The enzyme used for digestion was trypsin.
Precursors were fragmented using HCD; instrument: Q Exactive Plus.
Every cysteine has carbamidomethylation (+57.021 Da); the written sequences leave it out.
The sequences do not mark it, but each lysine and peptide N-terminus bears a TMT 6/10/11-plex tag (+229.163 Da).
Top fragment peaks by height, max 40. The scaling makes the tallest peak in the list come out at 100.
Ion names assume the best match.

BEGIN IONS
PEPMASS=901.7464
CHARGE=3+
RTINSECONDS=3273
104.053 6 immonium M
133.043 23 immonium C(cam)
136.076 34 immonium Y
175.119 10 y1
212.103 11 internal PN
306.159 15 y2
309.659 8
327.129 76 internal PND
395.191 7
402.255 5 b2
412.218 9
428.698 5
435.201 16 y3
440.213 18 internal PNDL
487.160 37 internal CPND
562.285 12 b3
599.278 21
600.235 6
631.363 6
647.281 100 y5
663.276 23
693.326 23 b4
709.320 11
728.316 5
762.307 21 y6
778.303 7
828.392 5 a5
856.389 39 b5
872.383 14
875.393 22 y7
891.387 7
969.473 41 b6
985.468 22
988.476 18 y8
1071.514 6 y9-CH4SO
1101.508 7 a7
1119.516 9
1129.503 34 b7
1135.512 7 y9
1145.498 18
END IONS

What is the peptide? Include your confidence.
* TACMYICPNDLM(+15.99)ILDPDEMR [99%]

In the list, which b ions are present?
b2, b3, b4, b5, b6 and b7.

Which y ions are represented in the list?
y1, y2, y3, y5, y6, y7, y8 and y9.